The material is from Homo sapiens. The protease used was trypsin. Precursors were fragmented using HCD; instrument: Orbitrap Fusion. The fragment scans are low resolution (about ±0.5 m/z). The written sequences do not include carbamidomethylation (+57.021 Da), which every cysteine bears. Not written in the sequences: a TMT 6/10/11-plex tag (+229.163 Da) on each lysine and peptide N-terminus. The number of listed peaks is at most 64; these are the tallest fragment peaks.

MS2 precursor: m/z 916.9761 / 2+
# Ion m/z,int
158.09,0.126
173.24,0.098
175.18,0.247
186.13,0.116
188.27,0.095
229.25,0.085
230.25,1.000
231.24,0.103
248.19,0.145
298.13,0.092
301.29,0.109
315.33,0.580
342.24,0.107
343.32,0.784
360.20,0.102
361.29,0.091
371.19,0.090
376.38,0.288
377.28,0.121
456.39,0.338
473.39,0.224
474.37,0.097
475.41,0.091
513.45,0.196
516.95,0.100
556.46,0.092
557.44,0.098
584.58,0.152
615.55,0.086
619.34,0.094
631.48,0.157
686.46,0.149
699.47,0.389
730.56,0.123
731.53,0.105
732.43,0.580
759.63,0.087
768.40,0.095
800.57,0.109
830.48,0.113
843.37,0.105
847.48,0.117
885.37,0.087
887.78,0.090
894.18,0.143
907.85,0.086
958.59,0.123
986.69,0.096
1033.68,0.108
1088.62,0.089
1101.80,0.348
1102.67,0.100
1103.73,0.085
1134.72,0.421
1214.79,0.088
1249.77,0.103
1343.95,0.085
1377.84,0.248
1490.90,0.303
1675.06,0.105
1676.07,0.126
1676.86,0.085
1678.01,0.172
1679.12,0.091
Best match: ILGADTSVDLEET(+27.99)GR
Probability: 85%
Other possibilities: something else (prob. 15%)
Modifications: formylation on T13 | Formula: C74[13C]4H130N19[15N]O30 | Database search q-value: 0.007 | Protein match: ATP synthase F(1) complex subunit alpha, mitochondrial (ATP5F1A, P25705) | Taxon: Homo sapiens | Observed mass: 1831.938 Da | Order not fixed by the main ion series: S7-V8, T13-G14
Fragment annotation: 158.09 is y1-NH3, 175.18 is y1, 315.33 is a1, 343.32 is b1, 361.29 is y3, 456.39 is b2, 513.45 is b3, 556.46 is a4, 584.58 is b4, 619.34 is y5, 699.47 is b5, 732.43 is y6, 800.57 is b6, 830.48 is y7-NH3, 847.48 is y7, 907.85 is precursor-H2O^2, 986.69 is b8, 1033.68 is y9, 1101.80 is b9, 1102.67 is b9 M+1, 1134.72 is y10, 1214.79 is b10, 1249.77 is y11, 1343.95 is b11, 1377.84 is y13, 1490.90 is y14